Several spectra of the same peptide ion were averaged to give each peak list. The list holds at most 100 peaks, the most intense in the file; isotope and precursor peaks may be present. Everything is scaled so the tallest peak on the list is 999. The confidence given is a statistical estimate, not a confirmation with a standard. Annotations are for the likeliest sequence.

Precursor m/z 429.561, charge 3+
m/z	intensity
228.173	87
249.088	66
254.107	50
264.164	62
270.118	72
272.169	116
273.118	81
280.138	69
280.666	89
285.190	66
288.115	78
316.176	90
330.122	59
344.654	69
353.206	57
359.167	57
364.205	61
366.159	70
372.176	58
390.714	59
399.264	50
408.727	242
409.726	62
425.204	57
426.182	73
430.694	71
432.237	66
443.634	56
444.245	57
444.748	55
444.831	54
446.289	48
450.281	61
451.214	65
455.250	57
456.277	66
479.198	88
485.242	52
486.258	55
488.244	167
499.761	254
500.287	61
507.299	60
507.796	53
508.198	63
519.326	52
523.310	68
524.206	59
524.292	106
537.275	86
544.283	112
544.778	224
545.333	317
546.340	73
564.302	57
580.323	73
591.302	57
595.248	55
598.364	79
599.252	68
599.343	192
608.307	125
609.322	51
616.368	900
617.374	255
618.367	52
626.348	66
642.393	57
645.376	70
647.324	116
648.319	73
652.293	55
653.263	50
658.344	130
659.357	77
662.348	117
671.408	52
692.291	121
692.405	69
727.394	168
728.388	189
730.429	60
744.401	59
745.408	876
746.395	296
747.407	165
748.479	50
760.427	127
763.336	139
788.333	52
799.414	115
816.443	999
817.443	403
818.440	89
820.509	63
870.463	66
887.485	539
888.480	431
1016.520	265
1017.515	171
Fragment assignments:
  816.443 y(7)+
  616.368 y(5)+
  745.408 y(6)+
  887.485 y(8)+
  888.480 y(8)+ isotope
  817.443 y(7)+ isotope
  545.333 y(4)+
  1016.520 y(9)+
  617.374 y(5)+ isotope
  499.761 y(9)-H2O++
  408.727 y(7)++
  599.343 y(5)-NH3+
  728.388 y(6)-NH3+
  1017.515 y(9)+ isotope
  727.394 y(6)-H2O+
  608.307 y(12)++
  799.414 y(7)-NH3+
  544.283 y(10)++
  818.440 y(7)+ 2nd isotope
  598.364 y(5)-H2O+
  546.340 y(4)+ isotope
  870.463 y(8)-NH3+
  264.164 y(4)-H2O++
  364.205 y(6)-H2O++
  330.122 int. EAE
  444.245 y(8)++
  444.748 y(8)++ isotope
  618.367 y(5)+ 2nd isotope
  399.264 y(3)-NH3+
Putative peptide: AGAAEAAEAELKR (confidence 99%)
PTMs: none; Molecular formula: C53H91N17O20; Calculated monoisotopic mass: 1285.6626 Da; Share of listed intensity explained: 56%; Backbone bonds with an ion: 8 of 12

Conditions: The sample was taken from Zea mays. The technique used to fragment the peptides was CID.